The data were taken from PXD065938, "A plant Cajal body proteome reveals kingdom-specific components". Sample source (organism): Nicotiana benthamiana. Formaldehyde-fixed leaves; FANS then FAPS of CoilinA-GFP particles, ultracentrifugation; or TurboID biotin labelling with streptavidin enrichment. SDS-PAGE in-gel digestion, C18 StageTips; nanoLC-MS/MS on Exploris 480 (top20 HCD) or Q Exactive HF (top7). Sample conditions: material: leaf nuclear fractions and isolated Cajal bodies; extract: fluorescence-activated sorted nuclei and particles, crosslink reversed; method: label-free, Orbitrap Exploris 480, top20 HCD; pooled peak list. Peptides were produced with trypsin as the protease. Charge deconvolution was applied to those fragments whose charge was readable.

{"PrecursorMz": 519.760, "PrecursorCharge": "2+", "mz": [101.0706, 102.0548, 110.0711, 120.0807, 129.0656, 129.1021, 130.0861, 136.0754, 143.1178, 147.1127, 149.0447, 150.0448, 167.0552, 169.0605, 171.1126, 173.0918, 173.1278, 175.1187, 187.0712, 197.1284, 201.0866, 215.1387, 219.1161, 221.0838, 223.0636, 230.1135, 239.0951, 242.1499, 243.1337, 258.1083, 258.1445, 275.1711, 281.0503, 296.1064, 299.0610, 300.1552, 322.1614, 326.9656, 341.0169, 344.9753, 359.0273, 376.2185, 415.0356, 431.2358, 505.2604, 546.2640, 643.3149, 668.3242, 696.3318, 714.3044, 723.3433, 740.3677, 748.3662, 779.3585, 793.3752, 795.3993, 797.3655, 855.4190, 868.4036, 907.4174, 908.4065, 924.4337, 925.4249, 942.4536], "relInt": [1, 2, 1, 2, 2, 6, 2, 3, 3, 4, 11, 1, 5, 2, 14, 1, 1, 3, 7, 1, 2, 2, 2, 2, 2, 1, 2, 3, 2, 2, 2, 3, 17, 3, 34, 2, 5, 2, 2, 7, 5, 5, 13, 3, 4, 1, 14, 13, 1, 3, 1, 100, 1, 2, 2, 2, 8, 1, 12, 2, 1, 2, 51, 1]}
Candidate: IGAEYETQK (confidence 99%)
Mods: none; Chemical formula: C45H71N11O17; Calculated monoisotopic mass: 1037.5029 Da; Intensity explained: 34%; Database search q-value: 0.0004; Neutral mass: 1037.505 Da; Order taken from the database: none
Peak annotations:
101.0706	immonium Q
102.0548	immonium E
129.1021	y1-H2O
130.0861	y1-NH3
136.0754	immonium Y
143.1178	a2
147.1127	y1
171.1126	b2
242.1499	b3
258.1083	internal GAE
258.1445	y2-NH3
275.1711	y2
376.2185	y3
505.2604	y4
668.3242	y5
779.3585	y6-H2O
797.3655	y6
868.4036	y7
907.4174	y8-H2O
908.4065	y8-NH3
925.4249	y8